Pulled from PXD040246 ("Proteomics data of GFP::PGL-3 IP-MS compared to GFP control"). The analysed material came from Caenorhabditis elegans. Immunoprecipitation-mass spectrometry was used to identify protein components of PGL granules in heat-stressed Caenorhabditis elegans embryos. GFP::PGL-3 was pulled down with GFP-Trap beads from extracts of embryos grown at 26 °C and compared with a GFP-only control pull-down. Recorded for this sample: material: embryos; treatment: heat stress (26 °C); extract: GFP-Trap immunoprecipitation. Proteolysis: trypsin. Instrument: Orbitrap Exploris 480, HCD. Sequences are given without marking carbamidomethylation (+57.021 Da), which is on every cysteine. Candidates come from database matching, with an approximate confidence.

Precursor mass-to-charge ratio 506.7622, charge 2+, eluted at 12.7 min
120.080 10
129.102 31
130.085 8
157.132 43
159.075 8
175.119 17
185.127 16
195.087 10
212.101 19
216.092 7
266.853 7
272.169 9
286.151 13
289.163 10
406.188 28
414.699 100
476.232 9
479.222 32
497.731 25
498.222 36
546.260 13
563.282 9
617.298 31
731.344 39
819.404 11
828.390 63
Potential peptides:
- ALPNAQENR [0.99]
Chemical formula: C41H69N15O15
Calculated monoisotopic mass: 1011.5098 Da
Mass error: +0.1 ppm
Share of listed intensity explained: 63%
Bonds covered: 6 of 8
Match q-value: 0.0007
From protein: SOSS complex subunit A homolog (ints-3, W6RQY9)
Neutral mass: 1011.510 Da
Fragment ions:
- y1, 175.119
- y2, 289.163
- y4, 546.260
- y5, 617.298
- y6, 731.344
- y7, 828.390
- y7²⁺, 414.699
- b2, 185.127
- y7-NH3²⁺, 406.188
- a2, 157.132
- internal-PN, 212.101